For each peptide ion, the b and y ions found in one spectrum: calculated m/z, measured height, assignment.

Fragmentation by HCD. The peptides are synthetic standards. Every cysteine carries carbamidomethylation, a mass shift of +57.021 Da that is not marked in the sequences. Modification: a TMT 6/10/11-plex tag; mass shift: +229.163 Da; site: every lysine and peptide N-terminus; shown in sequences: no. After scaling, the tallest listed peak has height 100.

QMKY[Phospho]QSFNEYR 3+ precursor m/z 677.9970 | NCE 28
<peaks>
m/z 338.182 intensité 100 (y2)
m/z 847.904 intensité 56 (b9++)
m/z 175.119 intensité 22 (y1)
m/z 358.229 intensité 12 (b1)
m/z 609.311 intensité 12 (b5++)
m/z 929.436 intensité 12 (b10++)
m/z 783.383 intensité 10 (b8++)
m/z 837.881 intensité 9 (y10++)
m/z 652.827 intensité 7 (b6++)
m/z 726.362 intensité 7 (b7++)
m/z 423.767 intensité 6 (b3++)
m/z 545.282 intensité 6 (b4++)
m/z 489.269 intensité 4 (b2)
m/z 581.268 intensité 4 (y4)
m/z 728.336 intensité 4 (y5)
m/z 772.361 intensité 4 (y9++)
m/z 467.225 intensité 3 (y3)
m/z 815.368 intensité 3 (y6)
m/z 943.427 intensité 2 (y7)
</peaks>

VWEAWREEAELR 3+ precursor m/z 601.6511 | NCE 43
<peaks>
m/z 288.203 intensité 100 (y2)
m/z 175.119 intensité 77 (y1)
m/z 644.361 intensité 55 (b3)
m/z 329.239 intensité 40 (b1)
m/z 715.398 intensité 27 (b4)
m/z 515.318 intensité 24 (b2)
m/z 658.335 intensité 22 (b8++)
m/z 746.368 intensité 21 (y6)
m/z 488.283 intensité 18 (y4)
m/z 580.296 intensité 16 (y9++)
m/z 758.375 intensité 16 (b10++)
m/z 617.325 intensité 14 (y5)
m/z 693.854 intensité 9 (b9++)
m/z 737.857 intensité 7 (y11++)
m/z 529.293 intensité 5 (b6++)
m/z 417.246 intensité 4 (y3)
m/z 901.477 intensité 4 (b5)
m/z 451.738 intensité 3 (y7++)
m/z 593.814 intensité 3 (b7++)
m/z 544.778 intensité 2 (y8++)
m/z 902.469 intensité 2 (y7)
</peaks>

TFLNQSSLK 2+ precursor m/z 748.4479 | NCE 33
<peaks>
m/z 376.276 intensité 100 (y1)
m/z 331.218 intensité 97 (b1)
m/z 478.286 intensité 69 (b2)
m/z 591.370 intensité 49 (b3)
m/z 663.424 intensité 42 (y4)
m/z 576.392 intensité 33 (y3)
m/z 905.525 intensité 33 (y6)
m/z 705.413 intensité 29 (b4)
m/z 489.360 intensité 28 (y2)
m/z 833.472 intensité 19 (b5)
m/z 791.482 intensité 18 (y5)
m/z 1165.678 intensité 18 (y8)
m/z 1018.609 intensité 17 (y7)
m/z 1007.536 intensité 11 (b7)
m/z 920.504 intensité 10 (b6)
m/z 1120.620 intensité 10 (b8)
m/z 332.216 intensité 7 (y4++)
</peaks>

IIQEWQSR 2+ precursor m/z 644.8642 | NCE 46
<peaks>
m/z 343.254 intensité 100 (b1)
m/z 584.397 intensité 67 (b3)
m/z 456.338 intensité 66 (b2)
m/z 175.119 intensité 62 (y1)
m/z 713.440 intensité 47 (b4)
m/z 576.289 intensité 30 (y4)
m/z 262.151 intensité 19 (y2)
m/z 946.474 intensité 10 (y7)
m/z 390.210 intensité 9 (y3)
m/z 705.331 intensité 6 (y5)
m/z 833.390 intensité 5 (y6)
m/z 899.519 intensité 2 (b5)
</peaks>

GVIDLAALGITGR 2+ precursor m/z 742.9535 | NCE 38
<peaks>
m/z 614.371 intensité 100 (b4)
m/z 871.536 intensité 89 (y9)
m/z 386.260 intensité 60 (b2)
m/z 869.529 intensité 46 (b7)
m/z 287.192 intensité 38 (b1)
m/z 798.492 intensité 38 (b6)
m/z 727.455 intensité 32 (b5)
m/z 1039.635 intensité 28 (b9)
m/z 175.119 intensité 24 (y1)
m/z 986.563 intensité 24 (y10)
m/z 1099.647 intensité 23 (y11)
m/z 499.344 intensité 21 (b3)
m/z 758.452 intensité 20 (y8)
m/z 503.294 intensité 15 (y5)
m/z 687.415 intensité 14 (y7)
m/z 982.613 intensité 13 (b8)
m/z 333.188 intensité 10 (y3)
m/z 616.378 intensité 10 (y6)
m/z 232.140 intensité 9 (y2)
m/z 1198.715 intensité 6 (y12)
m/z 446.272 intensité 4 (y4)
m/z 1152.719 intensité 4 (b10)
m/z 1253.767 intensité 1 (b11)
</peaks>

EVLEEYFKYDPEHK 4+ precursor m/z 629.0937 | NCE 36
<peaks>
m/z 887.969 intensité 100 (b10++)
m/z 257.171 intensité 60 (y2++)
m/z 370.219 intensité 53 (y4++)
m/z 376.276 intensité 45 (y1)
m/z 513.335 intensité 45 (y2)
m/z 829.450 intensité 39 (b5)
m/z 739.430 intensité 36 (y4)
m/z 700.408 intensité 25 (b4)
m/z 748.924 intensité 25 (b8++)
m/z 571.365 intensité 21 (b3)
m/z 830.455 intensité 20 (b9++)
m/z 458.281 intensité 19 (b2)
m/z 992.514 intensité 14 (b6)
m/z 1001.016 intensité 13 (b12++)
m/z 359.213 intensité 12 (b1)
m/z 642.377 intensité 11 (y3)
m/z 761.427 intensité 8 (y8++)
m/z 321.692 intensité 7 (y3++)
m/z 687.893 intensité 7 (y7++)
m/z 842.959 intensité 4 (y9++)
m/z 854.457 intensité 4 (y5)
m/z 1017.520 intensité 4 (y6)
m/z 427.732 intensité 3 (y5++)
m/z 1139.582 intensité 3 (b7)
m/z 562.308 intensité 2 (y9+++)
m/z 907.480 intensité 2 (y10++)
m/z 972.001 intensité 2 (y11++)
m/z 507.954 intensité 1 (y8+++)
m/z 509.264 intensité 1 (y6++)
m/z 605.322 intensité 1 (y10+++)
m/z 713.366 intensité 1 (b13+++)
</peaks>

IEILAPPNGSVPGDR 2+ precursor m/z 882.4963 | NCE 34
<peaks>
m/z 769.502 intensité 100 (b5)
m/z 995.490 intensité 96 (y10)
m/z 698.465 intensité 66 (b4)
m/z 472.297 intensité 61 (b2)
m/z 585.381 intensité 50 (b3)
m/z 1066.528 intensité 32 (y11)
m/z 175.119 intensité 28 (y1)
m/z 343.254 intensité 28 (b1)
m/z 1179.612 intensité 26 (y12)
m/z 444.220 intensité 25 (y4)
m/z 1421.738 intensité 19 (y14)
m/z 1292.696 intensité 16 (y13)
m/z 898.438 intensité 8 (y9)
m/z 498.249 intensité 6 (y10++)
m/z 1320.772 intensité 5 (b11)
m/z 543.289 intensité 4 (y5)
m/z 687.342 intensité 4 (y7)
m/z 1589.874 intensité 4 (b14)
m/z 630.321 intensité 2 (y6)
m/z 801.385 intensité 2 (y8)
m/z 866.555 intensité 2 (b6)
m/z 1221.704 intensité 2 (b10)
m/z 290.146 intensité 1 (y2)
</peaks>

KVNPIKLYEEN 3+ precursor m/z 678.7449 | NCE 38
<peaks>
m/z 400.773 intensité 100 (b3++)
m/z 294.218 intensité 33 (b1++)
m/z 343.752 intensité 24 (b2++)
m/z 449.300 intensité 24 (b4++)
m/z 505.842 intensité 21 (b5++)
m/z 133.061 intensité 17 (y1)
m/z 684.471 intensité 17 (b6++)
m/z 800.539 intensité 17 (b3)
m/z 587.428 intensité 15 (b1)
m/z 1024.551 intensité 8 (y6)
m/z 741.013 intensité 7 (b7++)
m/z 686.497 intensité 6 (b2)
m/z 1234.688 intensité 6 (y8)
m/z 1010.676 intensité 5 (b5)
m/z 262.103 intensité 4 (y2)
m/z 822.544 intensité 4 (b8++)
m/z 887.066 intensité 4 (b9++)
m/z 1137.635 intensité 2 (y7)
m/z 1348.731 intensité 2 (y9)
m/z 391.146 intensité 1 (y3)
m/z 554.209 intensité 1 (y4)
m/z 897.592 intensité 1 (b4)
</peaks>